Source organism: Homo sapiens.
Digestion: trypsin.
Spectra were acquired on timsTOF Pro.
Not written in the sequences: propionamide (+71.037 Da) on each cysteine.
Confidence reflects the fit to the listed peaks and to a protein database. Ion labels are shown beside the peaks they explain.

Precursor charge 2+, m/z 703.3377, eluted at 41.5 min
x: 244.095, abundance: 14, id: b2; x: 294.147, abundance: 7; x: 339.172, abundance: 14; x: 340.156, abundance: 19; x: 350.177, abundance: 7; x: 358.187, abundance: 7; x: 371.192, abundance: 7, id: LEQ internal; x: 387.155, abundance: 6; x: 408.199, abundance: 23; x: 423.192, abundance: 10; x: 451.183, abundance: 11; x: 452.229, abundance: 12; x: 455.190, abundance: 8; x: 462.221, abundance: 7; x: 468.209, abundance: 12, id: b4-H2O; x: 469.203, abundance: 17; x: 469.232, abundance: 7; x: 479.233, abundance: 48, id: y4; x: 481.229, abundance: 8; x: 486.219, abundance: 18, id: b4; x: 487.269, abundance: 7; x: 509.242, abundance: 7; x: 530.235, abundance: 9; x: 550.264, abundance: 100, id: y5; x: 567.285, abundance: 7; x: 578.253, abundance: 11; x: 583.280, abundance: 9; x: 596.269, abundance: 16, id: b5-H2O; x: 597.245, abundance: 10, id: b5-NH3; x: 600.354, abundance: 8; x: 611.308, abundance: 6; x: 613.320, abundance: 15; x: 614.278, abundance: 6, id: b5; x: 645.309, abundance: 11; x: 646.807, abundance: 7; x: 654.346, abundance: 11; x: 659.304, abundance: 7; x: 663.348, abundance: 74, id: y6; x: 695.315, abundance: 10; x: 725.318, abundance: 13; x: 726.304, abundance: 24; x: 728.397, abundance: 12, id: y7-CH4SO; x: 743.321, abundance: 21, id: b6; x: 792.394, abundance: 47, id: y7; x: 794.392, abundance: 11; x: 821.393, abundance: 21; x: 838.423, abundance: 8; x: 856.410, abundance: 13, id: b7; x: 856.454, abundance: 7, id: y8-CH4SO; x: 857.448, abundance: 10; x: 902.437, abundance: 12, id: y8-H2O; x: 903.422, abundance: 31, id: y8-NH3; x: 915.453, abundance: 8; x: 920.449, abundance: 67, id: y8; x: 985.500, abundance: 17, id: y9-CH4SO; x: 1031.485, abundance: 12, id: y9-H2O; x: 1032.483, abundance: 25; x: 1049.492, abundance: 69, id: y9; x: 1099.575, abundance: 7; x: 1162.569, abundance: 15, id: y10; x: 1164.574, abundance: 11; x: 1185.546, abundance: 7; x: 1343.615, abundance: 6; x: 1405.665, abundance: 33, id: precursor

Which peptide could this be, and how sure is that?
ENLEQEIAAM(ox)NK
Confidence in the match: near certain